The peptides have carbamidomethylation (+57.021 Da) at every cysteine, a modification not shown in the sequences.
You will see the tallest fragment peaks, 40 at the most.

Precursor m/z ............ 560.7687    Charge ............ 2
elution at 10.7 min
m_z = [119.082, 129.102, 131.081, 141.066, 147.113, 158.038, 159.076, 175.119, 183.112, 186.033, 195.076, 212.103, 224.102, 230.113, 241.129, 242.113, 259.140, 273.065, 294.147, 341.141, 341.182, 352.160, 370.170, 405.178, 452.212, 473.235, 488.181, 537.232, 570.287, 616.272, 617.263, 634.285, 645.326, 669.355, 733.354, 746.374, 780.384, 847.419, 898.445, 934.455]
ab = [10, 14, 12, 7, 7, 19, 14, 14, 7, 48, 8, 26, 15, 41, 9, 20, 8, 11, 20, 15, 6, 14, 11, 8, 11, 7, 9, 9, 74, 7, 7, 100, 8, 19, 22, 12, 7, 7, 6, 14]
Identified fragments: y1 +K at 147.113; y2 +M[Oxidation] at 294.147; y4 +NE at 537.232; y5 +P at 634.285; y6 +V at 733.354; b2 +GT at 159.076; y1-H2O at 129.102; y3-H2O at 405.178; y4-CH4SO at 473.235; y5-CH4SO at 570.287; y5-H2O at 616.272; y5-NH3 at 617.263; y6-CH4SO at 669.355; b2-H2O at 141.066; b3-H2O at 242.113; b4-H2O at 370.170; a2 at 131.081; internal-PNEM[Oxidation] at 488.181
Interpretation: GTTQVPNEM[Oxidation]K (99%)
Molecular formula: C45H77N13O18S; Error: -0.2 ppm; Backbone bonds with an ion: 6 of 9; Measured neutral mass: 1119.523 Da

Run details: Proteins were subjected to digestion with trypsin. MS2 spectra: HCD, acquired on Q Exactive.